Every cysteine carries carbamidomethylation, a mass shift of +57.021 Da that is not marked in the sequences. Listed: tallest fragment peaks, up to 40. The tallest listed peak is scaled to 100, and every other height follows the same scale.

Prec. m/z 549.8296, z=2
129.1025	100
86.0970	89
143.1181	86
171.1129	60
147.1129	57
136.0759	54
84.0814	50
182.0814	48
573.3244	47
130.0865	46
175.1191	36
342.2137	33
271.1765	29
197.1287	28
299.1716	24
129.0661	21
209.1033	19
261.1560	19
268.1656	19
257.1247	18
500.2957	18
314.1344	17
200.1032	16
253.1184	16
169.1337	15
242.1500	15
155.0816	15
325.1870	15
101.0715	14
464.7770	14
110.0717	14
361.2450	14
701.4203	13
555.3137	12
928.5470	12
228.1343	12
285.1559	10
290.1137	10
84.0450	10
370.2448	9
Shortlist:
* VAGGIKPDTIK: firm
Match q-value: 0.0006
Source protein: 3-hexulose-6-phosphate synthase (SAV0570, Q99W39)
Residues: 164-174
Specificity: one end was not made by the enzyme
Ions assigned: 147.1129 = y1; 361.2450 = y3; 573.3244 = y5; 701.4203 = y6; 928.5470 = y9; 464.7770 = y9 2+; 500.2957 = y10 2+; 171.1129 = b2; 228.1343 = b3; 285.1559 = b4; 129.1025 = y1-H2O; 130.0865 = y1-NH3; 555.3137 = y5-H2O; 143.1181 = a2; 101.0715 = int(AG-CO); 129.0661 = int(AG); 299.1716 = int(AGGI); 314.1344 = int(PDT); 84.0814 = immonium K-NH3; 86.0970 = immonium L/I

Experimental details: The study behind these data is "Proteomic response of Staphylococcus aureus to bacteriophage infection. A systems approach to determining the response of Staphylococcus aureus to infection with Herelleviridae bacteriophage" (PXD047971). The origin of the sample is Staphylococcus aureus. Sample details: strain: SA191REV (sequence type 239); material: cells; medium: LB. The proteins had been digested by trypsin. Run on Q Exactive HF.